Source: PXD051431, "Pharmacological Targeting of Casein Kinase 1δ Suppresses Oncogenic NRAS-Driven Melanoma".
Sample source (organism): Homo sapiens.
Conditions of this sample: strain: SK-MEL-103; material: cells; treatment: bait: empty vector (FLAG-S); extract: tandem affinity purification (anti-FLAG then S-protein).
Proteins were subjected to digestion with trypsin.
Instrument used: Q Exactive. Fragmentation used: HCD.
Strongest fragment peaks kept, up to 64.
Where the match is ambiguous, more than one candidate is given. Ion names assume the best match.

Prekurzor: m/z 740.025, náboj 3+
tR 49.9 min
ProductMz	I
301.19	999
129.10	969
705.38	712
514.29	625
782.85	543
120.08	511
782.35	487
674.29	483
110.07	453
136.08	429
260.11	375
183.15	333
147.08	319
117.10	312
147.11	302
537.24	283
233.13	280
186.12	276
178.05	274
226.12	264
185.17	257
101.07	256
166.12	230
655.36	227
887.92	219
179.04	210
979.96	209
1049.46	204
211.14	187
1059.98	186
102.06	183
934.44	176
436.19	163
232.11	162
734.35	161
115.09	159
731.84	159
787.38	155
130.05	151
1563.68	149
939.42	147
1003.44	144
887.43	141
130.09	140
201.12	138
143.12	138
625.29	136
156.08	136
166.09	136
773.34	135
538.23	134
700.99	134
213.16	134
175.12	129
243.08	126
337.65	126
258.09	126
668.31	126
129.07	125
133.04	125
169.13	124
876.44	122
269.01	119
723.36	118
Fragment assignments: 147.11 (y1+ +K); 436.19 (y3+ +C[Carbamidomethyl]E); 537.24 (y4+ +T); 674.29 (y5+ +H); 337.65 (y5++); 787.38 (y6+ +I); 934.44 (y7+ +F); 1049.46 (y8+ +D); 625.29 (y10++ +SL); 1563.68 (y13+ +PC[Carbamidomethyl]G); 782.35 (y13++); 887.43 (y15++ +PL); 979.96 (y17++ +GK); 1059.98 (y18++ +C[Carbamidomethyl]); 260.11 (b2+ +VC[Carbamidomethyl]); 655.36 (b6+); 129.10 (y1-H2O+); 130.09 (y1-NH3+); 773.34 (y13-H2O++); 232.11 (a2+); 734.35 (parent-NH3+++); 102.06 (imm(E)); 110.07 (imm(H)); 120.08 (imm(F)); 133.04 (imm(C(cam)))
Suggested sequence: VC[Carbamidomethyl]GKPLPC[Carbamidomethyl]GSLDFIHTC[Carbamidomethyl]EK
P(correct): 99%
Modifications: carbamidomethylation on C2, carbamidomethylation on C8 and carbamidomethylation on C17
Formula: C95H152N26O29S3
Matched intensity: 41%
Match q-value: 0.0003
From protein: Transcriptional repressor NF-X1 (NFX1, Q12986)
Measured neutral mass: 2217.053 Da